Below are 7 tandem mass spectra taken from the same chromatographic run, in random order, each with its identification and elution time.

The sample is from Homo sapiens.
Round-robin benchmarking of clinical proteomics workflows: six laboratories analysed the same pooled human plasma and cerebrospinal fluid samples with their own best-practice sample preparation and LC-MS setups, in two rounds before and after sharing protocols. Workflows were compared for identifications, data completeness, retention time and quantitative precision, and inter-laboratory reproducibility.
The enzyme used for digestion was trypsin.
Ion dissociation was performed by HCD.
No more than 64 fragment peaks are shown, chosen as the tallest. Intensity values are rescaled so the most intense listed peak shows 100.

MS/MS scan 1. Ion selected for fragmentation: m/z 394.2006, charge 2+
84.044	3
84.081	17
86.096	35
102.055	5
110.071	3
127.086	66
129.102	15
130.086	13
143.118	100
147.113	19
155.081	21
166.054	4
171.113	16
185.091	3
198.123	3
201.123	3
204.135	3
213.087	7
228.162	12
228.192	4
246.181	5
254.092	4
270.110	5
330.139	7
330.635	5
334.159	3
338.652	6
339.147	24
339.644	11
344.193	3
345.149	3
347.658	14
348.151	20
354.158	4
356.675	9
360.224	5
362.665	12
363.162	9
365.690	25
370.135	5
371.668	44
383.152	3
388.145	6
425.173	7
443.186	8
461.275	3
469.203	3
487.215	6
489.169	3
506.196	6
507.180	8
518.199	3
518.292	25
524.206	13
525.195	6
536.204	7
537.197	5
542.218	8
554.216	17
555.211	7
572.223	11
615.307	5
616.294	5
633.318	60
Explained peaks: 84.081 (K-NH3 immonium); 127.086 (a2); 129.102 (y1-H2O); 130.086 (y1-NH3); 147.113 (y1); 155.081 (b2); 246.181 (y2); 270.110 (b3); 360.224 (y3); 365.690 (y7^2); 388.145 (int DGTN); 461.275 (y4); 518.292 (y5); 524.206 (b6-H2O); 525.195 (b6-NH3); 542.218 (b6); 615.307 (y6-H2O); 616.294 (y6-NH3); 633.318 (y6)
Rank 1: GPDGTNVK
Match confidence: 99%
Eluted at 21.2 min

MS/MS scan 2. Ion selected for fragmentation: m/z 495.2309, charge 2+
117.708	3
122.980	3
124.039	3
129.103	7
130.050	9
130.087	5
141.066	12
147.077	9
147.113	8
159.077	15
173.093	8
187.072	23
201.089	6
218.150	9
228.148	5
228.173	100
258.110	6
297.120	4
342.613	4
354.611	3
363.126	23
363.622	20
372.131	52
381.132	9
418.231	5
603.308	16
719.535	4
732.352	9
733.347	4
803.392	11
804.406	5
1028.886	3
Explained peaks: 129.103 (y1-H2O); 130.087 (y1-NH3); 147.113 (y1); 159.077 (a2); 187.072 (b2); 218.150 (y2); 258.110 (b3); 418.231 (y4); 603.308 (y6); 732.352 (y7); 803.392 (y8)
Rank 1: GEAEGQAEAK
Match confidence: 99%
Eluted at 20.7 min

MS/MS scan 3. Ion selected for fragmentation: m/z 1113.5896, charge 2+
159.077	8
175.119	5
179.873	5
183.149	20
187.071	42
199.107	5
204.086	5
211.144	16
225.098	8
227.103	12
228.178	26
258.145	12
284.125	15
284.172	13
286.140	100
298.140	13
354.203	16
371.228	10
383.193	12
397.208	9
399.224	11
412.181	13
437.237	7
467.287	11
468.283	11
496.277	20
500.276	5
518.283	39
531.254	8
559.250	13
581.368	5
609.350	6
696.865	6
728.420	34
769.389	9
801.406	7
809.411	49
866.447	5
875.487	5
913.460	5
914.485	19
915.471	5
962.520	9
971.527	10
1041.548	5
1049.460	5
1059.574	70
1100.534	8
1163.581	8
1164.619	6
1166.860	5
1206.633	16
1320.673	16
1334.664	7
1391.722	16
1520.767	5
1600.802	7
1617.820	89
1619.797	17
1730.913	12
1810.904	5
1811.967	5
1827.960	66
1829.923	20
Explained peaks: 159.077 (a2); 183.149 (int LP-CO); 187.071 (b2); 199.107 (int PE-CO); 211.144 (int LP); 227.103 (int PE); 258.145 (a3); 284.172 (y2); 286.140 (b3); 298.140 (int PEA); 371.228 (a4); 399.224 (b4); 412.181 (int PEAN); 437.237 (int PLPE); 468.283 (a5); 496.277 (b5); 500.276 (y4-H2O); 518.283 (y4); 559.250 (int PEANF); 728.420 (y6); 809.411 (y14^2); 875.487 (y7); 914.485 (y16^2); 962.520 (y8); 1059.574 (y9); 1206.633 (y10); 1320.673 (y11); 1334.664 (b13-NH3); 1391.722 (y12); 1520.767 (y13); 1600.802 (y14-NH3); 1617.820 (y14); 1730.913 (y15); 1827.960 (y16)
Rank 1: GEVLPLPEANFPSFPLPHHK
Match confidence: 99%
Eluted at 61.7 min

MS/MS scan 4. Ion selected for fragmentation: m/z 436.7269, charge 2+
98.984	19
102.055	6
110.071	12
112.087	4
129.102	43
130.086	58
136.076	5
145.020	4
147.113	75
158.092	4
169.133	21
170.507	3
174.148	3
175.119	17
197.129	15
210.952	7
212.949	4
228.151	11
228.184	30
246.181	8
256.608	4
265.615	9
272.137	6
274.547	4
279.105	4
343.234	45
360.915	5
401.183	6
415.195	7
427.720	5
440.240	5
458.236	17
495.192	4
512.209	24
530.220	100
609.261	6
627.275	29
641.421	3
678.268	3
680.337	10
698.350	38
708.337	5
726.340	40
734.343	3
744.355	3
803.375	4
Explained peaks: 102.055 (a1); 112.087 (R-NH3 immonium); 129.102 (y1-H2O); 130.086 (y1-NH3); 147.113 (y1); 169.133 (int PV-CO); 197.129 (int PV); 246.181 (y2); 256.608 (b4-H2O^2); 265.615 (b4^2); 272.137 (int RD); 343.234 (y3); 415.195 (b3); 427.720 (prec-H2O^2); 512.209 (b4-H2O); 530.220 (b4); 609.261 (b5-H2O); 627.275 (b5); 698.350 (a6); 708.337 (b6-H2O); 726.340 (b6)
Rank 1: EERDPVK
Match confidence: 90%
Eluted at 21.0 min

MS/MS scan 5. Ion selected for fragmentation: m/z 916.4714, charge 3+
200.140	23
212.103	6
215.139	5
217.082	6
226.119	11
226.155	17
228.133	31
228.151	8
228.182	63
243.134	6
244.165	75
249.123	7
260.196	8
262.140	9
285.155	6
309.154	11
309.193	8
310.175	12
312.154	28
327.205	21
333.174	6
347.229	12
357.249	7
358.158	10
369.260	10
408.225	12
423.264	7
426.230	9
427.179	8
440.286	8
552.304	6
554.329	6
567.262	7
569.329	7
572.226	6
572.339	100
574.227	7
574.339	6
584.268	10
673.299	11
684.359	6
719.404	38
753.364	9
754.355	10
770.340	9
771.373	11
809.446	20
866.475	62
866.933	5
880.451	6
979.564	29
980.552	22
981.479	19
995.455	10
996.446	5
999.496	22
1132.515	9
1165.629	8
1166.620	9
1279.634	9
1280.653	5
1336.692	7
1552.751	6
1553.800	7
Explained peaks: 200.140 (a2); 215.139 (int LE-CO); 217.082 (int DT); 226.119 (int PGA); 228.133 (b2); 243.134 (int LE); 309.193 (b3-H2O); 310.175 (b3-NH3); 312.154 (int DPV); 327.205 (b3); 347.229 (y3); 358.158 (int LED); 408.225 (int LFF); 423.264 (b4-NH3); 426.230 (int PGATV); 427.179 (int DPVD); 440.286 (b4); 552.304 (b5-NH3); 554.329 (y6-H2O); 569.329 (b5); 572.339 (y6); 584.268 (int PVDTGN); 684.359 (b6); 719.404 (y7); 753.364 (b7-H2O); 754.355 (b7-NH3); 771.373 (b7); 866.475 (y8); 979.564 (y9); 981.479 (b9-H2O); 999.496 (b9); 1165.629 (y10); 1336.692 (y12); 1552.751 (y14)
Rank 1: QVVLEDSLDPVDTGNWLFFPGATVK
Match confidence: 99%
Eluted at 72.3 min

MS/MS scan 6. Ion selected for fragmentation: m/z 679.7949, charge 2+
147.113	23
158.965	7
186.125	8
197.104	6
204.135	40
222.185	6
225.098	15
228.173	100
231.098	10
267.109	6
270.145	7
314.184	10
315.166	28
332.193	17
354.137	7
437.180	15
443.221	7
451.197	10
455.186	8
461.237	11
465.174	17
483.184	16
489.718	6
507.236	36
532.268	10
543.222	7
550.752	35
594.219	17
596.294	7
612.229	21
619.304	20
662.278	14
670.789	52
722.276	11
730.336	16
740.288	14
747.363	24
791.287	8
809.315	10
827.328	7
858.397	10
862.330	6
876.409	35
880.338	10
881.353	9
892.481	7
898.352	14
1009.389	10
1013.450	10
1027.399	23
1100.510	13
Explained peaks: 147.113 (y1); 186.125 (y2-H2O); 197.104 (int SH-CO); 204.135 (y2); 225.098 (int SH); 231.098 (a2); 267.109 (int HE); 314.184 (y3-H2O); 315.166 (y3-NH3); 332.193 (y3); 443.221 (y4-H2O); 455.186 (a4); 461.237 (y4); 465.174 (b4-H2O); 483.184 (b4); 507.236 (y9^2); 532.268 (y5); 550.752 (y10^2); 594.219 (b5-H2O); 612.229 (b5); 619.304 (y6); 670.789 (prec-H2O^2); 722.276 (b6-H2O); 730.336 (y7-NH3); 740.288 (b6); 747.363 (y7); 809.315 (b7-H2O); 827.328 (b7); 858.397 (y8-H2O); 876.409 (y8); 880.338 (b8-H2O); 898.352 (b8); 1009.389 (b9-H2O); 1013.450 (y9); 1027.399 (b9); 1100.510 (y10)
Rank 1: EESHEQSAEQGK
Match confidence: 99%
Eluted at 19.3 min

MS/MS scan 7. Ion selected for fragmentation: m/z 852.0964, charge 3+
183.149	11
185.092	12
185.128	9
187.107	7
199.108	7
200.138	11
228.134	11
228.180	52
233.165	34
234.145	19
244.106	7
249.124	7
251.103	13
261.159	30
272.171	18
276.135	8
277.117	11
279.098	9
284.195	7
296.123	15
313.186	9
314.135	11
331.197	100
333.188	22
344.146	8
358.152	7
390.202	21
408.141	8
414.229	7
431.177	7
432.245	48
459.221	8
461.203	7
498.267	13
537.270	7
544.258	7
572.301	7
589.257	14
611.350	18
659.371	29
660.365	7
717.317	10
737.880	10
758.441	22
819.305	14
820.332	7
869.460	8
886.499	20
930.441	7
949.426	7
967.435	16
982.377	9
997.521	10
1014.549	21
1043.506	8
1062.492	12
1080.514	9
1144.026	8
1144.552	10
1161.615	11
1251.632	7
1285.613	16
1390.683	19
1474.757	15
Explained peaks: 185.092 (int PS); 199.108 (int TP); 200.138 (int QV-CO); 228.134 (int QV); 233.165 (a2); 234.145 (y2); 249.124 (int FE-CO); 261.159 (b2); 276.135 (int FQ); 277.117 (int FE); 296.123 (int PSE-H2O); 313.186 (y3-H2O); 314.135 (int PSE); 331.197 (y3); 344.146 (int LDD); 390.202 (b3); 431.177 (int SLDD); 432.245 (y4); 461.203 (int PSEF); 537.270 (b4); 589.257 (int PSEFQ); 659.371 (y6); 717.317 (int PSEFQQ); 737.880 (y13^2); 758.441 (y7); 886.499 (y8); 949.426 (b8-H2O); 967.435 (b8); 997.521 (y9-NH3); 1014.549 (y9); 1080.514 (b9); 1161.615 (y10); 1474.757 (y13)
Rank 1: LFEFSLDDLPSEFQQVNITPSK
Match confidence: 99%
Eluted at 71.3 min